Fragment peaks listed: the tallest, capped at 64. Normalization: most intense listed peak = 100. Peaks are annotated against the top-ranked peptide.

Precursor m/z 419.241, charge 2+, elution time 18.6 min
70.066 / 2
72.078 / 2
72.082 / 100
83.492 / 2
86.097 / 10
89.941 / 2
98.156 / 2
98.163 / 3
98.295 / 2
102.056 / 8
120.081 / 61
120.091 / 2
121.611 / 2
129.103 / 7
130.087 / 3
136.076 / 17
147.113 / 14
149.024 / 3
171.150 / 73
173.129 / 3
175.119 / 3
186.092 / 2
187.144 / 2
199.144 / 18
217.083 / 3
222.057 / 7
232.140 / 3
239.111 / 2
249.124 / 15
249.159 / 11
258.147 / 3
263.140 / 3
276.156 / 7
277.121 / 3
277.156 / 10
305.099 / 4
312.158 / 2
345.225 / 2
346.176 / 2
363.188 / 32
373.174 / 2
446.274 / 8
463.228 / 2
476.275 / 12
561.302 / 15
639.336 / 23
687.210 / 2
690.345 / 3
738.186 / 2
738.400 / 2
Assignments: 147.113 is y1, 276.156 is y2, 363.188 is y3, 476.275 is y4, 639.336 is y5, 738.400 is y6, 199.144 is b2, 129.103 is y1-H2O, 130.087 is y1-NH3, 258.147 is y2-H2O, 171.150 is a2, 217.083 is int(SE), 249.159 is int(YL-CO), 263.140 is int(VY), 277.156 is int(YL), 72.082 is imm(V), 86.097 is imm(L/I), 102.056 is imm(E), 136.076 is imm(Y)
Best candidate: VVYLSEK
Match probability: 0.99
Molecular formula: C39H64N8O12
Bond coverage: 6 of 6
Order not shown by the fragments: none
Probable co-eluting peptide: FEDTIGR/2 at m/z 419.21, with 175.119 is y1, 232.140 is y2, 277.121 is b2, 345.225 is y3, 446.274 is y4, 561.302 is y5, 690.345 is y6

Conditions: The sample under study is from Sordaria macrospora. The digesting enzyme was trypsin. MS2 spectra: HCD, acquired on Q Exactive HF.